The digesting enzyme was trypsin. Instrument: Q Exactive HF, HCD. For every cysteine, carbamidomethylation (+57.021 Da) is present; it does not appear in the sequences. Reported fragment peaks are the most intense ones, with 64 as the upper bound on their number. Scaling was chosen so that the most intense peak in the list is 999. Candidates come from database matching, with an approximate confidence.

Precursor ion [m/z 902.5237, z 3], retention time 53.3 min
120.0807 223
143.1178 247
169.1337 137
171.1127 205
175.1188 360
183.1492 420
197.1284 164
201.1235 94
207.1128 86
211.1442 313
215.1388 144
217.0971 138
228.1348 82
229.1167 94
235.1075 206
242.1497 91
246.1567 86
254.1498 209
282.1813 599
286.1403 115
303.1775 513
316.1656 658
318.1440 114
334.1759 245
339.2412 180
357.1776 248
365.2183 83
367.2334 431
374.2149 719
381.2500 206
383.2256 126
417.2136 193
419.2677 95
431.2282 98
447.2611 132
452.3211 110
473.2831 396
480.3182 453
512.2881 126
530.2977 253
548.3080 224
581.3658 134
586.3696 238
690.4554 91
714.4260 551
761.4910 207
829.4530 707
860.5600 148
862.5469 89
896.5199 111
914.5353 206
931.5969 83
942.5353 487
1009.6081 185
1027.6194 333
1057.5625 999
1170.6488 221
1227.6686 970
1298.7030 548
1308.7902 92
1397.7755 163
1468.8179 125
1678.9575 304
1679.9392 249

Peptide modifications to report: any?
None to report.

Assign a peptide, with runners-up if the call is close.
FSVLTPVGLLPIAVAGIDIDQLVAGAR (0.99)

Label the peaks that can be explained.
120.08 [imm F], 143.12 [int GL-CO], 169.13 [int PV-CO], 171.11 [int GL], 175.12 [y1], 183.15 [int LP-CO], 197.13 [int PV], 201.12 [int ID-CO], 207.11 [a2], 211.14 [int LP], 215.14 [int LT], 217.10 [b2-H2O], 228.13 [int VAG], 229.12 [int ID], 235.11 [b2], 242.15 [int QL], 246.16 [y2], 254.15 [int PVG], 282.18 [int PIA], 286.14 [int GID], 303.18 [y3], 316.17 [b3-H2O], 334.18 [b3], 357.18 [int IDQ], 367.23 [int PVGL], 374.21 [y4], 381.25 [int GLLP], 419.27 [a4], 447.26 [b4], 473.28 [y5], 480.32 [int PVGLL], 530.30 [b5-H2O], 548.31 [b5], 586.37 [y6], 714.43 [y7], 829.45 [y8], 896.52 [y18++], 914.54 [b9], 942.54 [y9], 1009.61 [b10-H2O], 1027.62 [b10], 1057.56 [y10], 1170.65 [y11], 1227.67 [y12], 1298.70 [y13], 1308.79 [b13], 1397.78 [y14], 1468.82 [y15], 1678.96 [y17]

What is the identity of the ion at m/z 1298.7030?
You are looking at y13 at m/z 1298.7030, which corresponds to the last 13 residues (AGIDIDQLVAGAR), charge 1+.

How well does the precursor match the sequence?
m/z (calc) = 902.5249; error = -1.3 ppm.

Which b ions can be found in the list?
b2, b3, b4, b5, b9, b10 and b13.